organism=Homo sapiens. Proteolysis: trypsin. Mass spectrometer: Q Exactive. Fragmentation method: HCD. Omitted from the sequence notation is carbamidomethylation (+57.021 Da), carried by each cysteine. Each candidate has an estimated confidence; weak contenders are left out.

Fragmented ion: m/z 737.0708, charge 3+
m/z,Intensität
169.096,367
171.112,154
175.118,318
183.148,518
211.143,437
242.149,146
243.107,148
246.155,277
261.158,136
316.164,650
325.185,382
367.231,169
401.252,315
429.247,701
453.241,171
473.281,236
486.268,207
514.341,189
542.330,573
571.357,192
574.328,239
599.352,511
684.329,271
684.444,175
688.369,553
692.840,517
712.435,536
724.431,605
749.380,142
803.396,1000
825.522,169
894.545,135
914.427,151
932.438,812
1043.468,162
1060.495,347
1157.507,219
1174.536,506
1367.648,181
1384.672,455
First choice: LGLPAFLLPLNQEDNTNLAR (prob. 99%)
PTMs: none
Calculated monoisotopic mass: 2208.1903 Da
Bond coverage: 13 of 19
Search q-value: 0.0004
Protein match: Protein arginine N-methyltransferase 5 (PRMT5, O14744)
Position in protein: 117-136
Species: Homo sapiens
Residues whose order the peaks leave open: L1-G2, L3-F6, P9-L10, N17-L18
Ion assignments: int(PA) 169.096; b2 171.112; y1 175.118; int(LP-CO) 183.148; int(LP) 211.143; int(NQ) 243.107; y2 246.155; int(FL) 261.158; int(PAF) 316.164; int(PLN) 325.185; int(LPAF) 429.247; int(PLNQ) 453.241; y4 473.281; int(PAFLL) 542.330; a6 571.357; y5 574.328; b6 599.352; y12-NH3^2 684.329; a7 684.444; y6 688.369; y12^2 692.840; b7 712.435; y13^2 749.380; y7 803.396; b8 825.522; y8-H2O 914.427; y8 932.438; y9-NH3 1043.468; y9 1060.495; y10-NH3 1157.507; y10 1174.536; y12-NH3 1367.648; y12 1384.672